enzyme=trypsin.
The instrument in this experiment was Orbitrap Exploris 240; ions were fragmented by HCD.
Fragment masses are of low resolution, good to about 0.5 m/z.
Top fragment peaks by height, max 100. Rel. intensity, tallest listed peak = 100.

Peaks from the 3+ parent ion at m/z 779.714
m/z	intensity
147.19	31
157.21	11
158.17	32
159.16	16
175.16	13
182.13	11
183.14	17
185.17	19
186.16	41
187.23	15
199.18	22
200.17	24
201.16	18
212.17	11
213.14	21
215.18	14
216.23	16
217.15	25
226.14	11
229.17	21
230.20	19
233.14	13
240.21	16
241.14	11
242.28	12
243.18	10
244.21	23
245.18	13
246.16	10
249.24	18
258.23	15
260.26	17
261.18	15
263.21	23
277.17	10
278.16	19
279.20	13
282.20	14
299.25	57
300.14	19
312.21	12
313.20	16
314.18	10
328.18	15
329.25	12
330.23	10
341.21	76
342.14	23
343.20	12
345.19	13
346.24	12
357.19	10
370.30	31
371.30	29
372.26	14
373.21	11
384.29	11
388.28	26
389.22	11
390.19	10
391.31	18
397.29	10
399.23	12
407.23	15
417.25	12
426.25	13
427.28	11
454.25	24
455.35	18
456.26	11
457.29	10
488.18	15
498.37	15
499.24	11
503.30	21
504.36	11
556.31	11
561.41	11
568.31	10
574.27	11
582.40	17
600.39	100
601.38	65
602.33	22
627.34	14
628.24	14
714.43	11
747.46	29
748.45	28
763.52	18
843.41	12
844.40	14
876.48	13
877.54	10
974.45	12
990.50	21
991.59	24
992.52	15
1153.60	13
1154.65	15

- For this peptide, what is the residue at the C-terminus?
  K = lysine.

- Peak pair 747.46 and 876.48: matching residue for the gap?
  Observed difference: 129.02. Matching residue: glutamate (E). Residue mass: 129.04.

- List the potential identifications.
  - NALAQESEVELYNEFPDQIK - 99%

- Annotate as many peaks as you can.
  y1 (147.19), y2 (260.26), y3 (388.28), y4 (503.30), y5 (600.39), y6 (747.46), y7 (876.48), y8 (990.50), y9 (1153.60), b2 (186.16), b3 (299.25), b4 (370.30), b5 (498.37), b6 (627.34), b7 (714.43), b8 (843.41), y2-18 (242.28), y5-18 (582.40), b3-17 (282.20), a2 (158.17)

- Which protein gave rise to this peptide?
  Ras-related protein Rab-7a (LOC724873, A0A7M7LKD3), residues 172 to 191.